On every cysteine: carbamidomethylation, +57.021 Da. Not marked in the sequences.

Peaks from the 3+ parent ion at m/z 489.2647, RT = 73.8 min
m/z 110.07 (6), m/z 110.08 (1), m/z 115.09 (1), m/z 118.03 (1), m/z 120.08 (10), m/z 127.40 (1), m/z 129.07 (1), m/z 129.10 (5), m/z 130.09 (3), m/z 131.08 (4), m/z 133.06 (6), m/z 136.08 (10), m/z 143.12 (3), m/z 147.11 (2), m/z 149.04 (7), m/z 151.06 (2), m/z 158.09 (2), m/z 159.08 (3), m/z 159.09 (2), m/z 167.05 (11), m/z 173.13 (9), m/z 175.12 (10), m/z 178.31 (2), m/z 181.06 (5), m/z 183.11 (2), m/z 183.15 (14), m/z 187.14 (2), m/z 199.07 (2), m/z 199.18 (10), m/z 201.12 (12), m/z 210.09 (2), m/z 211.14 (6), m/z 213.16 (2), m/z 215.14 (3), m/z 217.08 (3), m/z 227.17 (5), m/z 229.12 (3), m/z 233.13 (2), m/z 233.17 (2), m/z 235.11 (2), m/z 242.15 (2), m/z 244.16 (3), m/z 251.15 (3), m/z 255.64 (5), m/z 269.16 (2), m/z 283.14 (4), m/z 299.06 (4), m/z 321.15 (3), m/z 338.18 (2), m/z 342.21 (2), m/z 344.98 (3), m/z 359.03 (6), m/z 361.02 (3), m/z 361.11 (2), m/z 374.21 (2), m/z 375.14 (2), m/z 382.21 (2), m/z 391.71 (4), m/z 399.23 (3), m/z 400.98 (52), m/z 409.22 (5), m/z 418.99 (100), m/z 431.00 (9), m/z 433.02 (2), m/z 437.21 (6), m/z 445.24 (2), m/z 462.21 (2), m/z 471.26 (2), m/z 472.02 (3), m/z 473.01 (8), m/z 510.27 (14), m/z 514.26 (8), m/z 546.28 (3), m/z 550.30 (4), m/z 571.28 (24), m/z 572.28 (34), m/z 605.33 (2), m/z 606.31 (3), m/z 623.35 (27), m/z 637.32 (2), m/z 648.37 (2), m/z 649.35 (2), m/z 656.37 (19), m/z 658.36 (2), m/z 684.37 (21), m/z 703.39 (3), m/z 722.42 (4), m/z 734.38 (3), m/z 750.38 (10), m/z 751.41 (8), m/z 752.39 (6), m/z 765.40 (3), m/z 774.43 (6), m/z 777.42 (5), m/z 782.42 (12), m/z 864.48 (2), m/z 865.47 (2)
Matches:
#1 RLEDGLPIYAYR, almost certain, 99%
Formula: C67H104N18O19
Error: -0.2 ppm
Bonds covered: 8 of 11
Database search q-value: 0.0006
Measured neutral mass: 1464.772 Da
Residues the ladder does not order: R1-E3, P7-I8
Fragment assignments: 136.08 immonium Y, 158.09 y1-17, 175.12 y1, 321.15 y2-17, 338.18 y2, 374.21 PIY internal, 382.21 b3-17, 391.71 y6^2+, 399.23 b3, 409.22 y3, 445.24 PIYA internal, 514.26 b4, 571.28 b5, 572.28 y4, 656.37 a6, 684.37 b6, 765.40 y6-17, 782.42 y6

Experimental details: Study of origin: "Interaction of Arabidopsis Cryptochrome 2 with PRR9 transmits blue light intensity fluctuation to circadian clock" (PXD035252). This one is from Arabidopsis thaliana. Experimental condition: genotype: PRR9:PRR9-GFP transgenic; material: seedlings; treatment: blue light 40 µmol m-2 s-1; time: 5 h blue light from ZT0 (ZT5); medium: MS medium with 3% sucrose; extract: GFP-Trap immunoprecipitation of PRR9-GFP, on-bead trypsin digest. The digest was prepared with trypsin. For these measurements the instrument was Orbitrap Fusion Lumos and fragmentation was done by HCD.